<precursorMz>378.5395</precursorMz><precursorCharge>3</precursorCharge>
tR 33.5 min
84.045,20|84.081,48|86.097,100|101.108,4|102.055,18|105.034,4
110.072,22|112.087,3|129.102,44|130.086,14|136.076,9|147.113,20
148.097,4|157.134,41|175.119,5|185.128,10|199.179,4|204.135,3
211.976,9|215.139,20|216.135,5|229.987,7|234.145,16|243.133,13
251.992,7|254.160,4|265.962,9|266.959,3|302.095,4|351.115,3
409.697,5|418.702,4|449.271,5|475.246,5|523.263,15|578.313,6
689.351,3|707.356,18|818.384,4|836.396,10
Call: ALLEEESSKK
Match confidence: fairly confident
Other contenders: none close
Modified residues: none | Molecular formula: C48H84N12O19 | Calculated monoisotopic mass: 1132.5976 Da | Precursor mass error: -0.8 ppm | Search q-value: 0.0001
Marked peaks: imm. E-H2O 84.045, imm. K-NH3 84.081, imm. L/I 86.097, imm. K 101.108, imm. E 102.055, y1-H2O 129.102, y1-NH3 130.086, y1 147.113, a2 157.134, b2 185.128, internal LE-CO 215.139, y4-H2O++ 216.135, internal LE 243.133, y7-H2O++ 409.697, y7++ 418.702, y4 449.271, y8++ 475.246, y5 578.313, y6-H2O 689.351, y6 707.356, y7-H2O 818.384, y7 836.396

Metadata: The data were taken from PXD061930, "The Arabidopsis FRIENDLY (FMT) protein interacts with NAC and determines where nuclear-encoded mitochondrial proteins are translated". Sample origin: Arabidopsis thaliana. Experimental condition: material: seedlings; time: 8 days growth, 6 h biotin labelling; medium: liquid medium; extract: streptavidin-purified biotinylated proteins, on-bead trypsin digest. Proteolysis: trypsin. Instrument | Q Exactive Plus.